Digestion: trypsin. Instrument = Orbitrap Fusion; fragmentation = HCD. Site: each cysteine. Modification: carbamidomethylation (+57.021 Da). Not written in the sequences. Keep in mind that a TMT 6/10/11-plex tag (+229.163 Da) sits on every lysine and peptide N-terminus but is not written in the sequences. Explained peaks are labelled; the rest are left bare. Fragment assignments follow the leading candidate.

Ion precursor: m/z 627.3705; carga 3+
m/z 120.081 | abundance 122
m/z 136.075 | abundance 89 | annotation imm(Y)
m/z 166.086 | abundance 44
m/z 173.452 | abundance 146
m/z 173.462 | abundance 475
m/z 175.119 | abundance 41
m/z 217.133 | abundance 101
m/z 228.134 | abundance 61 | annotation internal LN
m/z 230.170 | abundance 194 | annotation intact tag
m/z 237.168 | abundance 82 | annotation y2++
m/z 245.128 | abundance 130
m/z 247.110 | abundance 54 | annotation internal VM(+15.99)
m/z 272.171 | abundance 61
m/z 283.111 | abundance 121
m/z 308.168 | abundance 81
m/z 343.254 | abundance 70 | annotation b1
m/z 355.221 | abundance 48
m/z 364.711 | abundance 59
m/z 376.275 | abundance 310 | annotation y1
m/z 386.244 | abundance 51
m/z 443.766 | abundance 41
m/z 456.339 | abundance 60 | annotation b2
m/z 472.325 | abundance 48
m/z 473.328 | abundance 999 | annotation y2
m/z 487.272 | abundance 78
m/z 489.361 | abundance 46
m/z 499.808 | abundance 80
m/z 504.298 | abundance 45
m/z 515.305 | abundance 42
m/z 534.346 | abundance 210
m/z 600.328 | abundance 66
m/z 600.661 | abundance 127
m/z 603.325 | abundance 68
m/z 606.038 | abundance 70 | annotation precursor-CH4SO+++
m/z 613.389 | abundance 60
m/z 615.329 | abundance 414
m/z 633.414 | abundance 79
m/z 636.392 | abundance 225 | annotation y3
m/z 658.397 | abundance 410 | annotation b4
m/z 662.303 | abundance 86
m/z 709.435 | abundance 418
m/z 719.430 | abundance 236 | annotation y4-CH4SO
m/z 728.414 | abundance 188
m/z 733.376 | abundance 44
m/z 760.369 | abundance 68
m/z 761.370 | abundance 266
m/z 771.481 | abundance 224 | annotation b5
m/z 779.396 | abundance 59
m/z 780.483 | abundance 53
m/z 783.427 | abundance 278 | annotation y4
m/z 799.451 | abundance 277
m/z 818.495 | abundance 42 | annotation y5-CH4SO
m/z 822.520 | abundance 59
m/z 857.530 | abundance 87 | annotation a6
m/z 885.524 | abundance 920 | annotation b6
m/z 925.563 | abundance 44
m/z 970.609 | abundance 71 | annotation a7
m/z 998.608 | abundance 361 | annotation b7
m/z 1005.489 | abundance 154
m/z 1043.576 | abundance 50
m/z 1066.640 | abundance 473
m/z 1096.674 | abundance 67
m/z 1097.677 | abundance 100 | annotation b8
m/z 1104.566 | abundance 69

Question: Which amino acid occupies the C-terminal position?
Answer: Lysine, i.e. K.

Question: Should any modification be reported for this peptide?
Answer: Yes, the peptide carries oxidation on M9.

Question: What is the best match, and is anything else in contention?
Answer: ILSDLNLVM(+15.99)YPK, firm

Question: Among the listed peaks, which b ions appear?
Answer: b1, b2, b4, b5, b6, b7 and b8.